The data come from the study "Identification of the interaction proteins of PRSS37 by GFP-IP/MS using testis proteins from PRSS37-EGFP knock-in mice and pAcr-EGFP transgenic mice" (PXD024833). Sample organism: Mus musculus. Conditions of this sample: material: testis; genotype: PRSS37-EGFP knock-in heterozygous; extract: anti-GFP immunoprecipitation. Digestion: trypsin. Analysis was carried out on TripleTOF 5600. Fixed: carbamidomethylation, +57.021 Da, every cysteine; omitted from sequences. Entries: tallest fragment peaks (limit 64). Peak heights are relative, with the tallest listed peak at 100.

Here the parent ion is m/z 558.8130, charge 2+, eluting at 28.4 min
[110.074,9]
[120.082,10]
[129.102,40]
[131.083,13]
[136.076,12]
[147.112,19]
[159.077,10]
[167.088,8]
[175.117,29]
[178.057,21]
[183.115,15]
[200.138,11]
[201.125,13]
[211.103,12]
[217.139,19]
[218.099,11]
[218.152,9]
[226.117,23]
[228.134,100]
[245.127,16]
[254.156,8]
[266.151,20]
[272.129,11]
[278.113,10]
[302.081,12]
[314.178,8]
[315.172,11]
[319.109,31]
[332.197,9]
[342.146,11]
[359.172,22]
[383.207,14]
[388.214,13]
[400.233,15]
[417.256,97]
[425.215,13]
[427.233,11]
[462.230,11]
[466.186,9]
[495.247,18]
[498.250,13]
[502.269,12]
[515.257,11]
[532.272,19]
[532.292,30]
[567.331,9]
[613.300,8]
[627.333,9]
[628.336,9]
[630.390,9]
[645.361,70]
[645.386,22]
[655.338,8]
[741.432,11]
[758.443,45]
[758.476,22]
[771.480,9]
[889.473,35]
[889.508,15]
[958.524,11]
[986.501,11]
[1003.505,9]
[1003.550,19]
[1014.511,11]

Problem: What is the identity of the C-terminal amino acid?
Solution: That is arginine (R).

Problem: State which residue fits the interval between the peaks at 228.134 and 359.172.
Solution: Spacing 131.038 -> methionine (M), residue mass 131.040.

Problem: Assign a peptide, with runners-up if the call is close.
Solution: LNMLLDKNR [very high, 99%]

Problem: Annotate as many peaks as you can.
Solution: {"y1": 175.12, "a2": 200.14, "b2": 228.13, "y5-H2O^2+": 314.18, "b3-NH3": 342.15, "b3": 359.17, "y3-NH3": 400.23, "y3": 417.26, "y8^2+": 502.27, "y4-NH3": 515.26, "y4": 532.29, "b5-H2O": 567.33, "y5-NH3": 628.34, "y5": 645.36, "y6-NH3": 741.43, "y6": 758.44, "y7": 889.51, "y8-NH3": 986.50, "y8": 1003.55}

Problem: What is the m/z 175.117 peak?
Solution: The ion y1 accounts for m/z 175.117: the last residue (R), charge 1+.

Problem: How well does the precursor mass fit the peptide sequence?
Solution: m/z calculated: 558.8133. Resulting error: -0.6 ppm.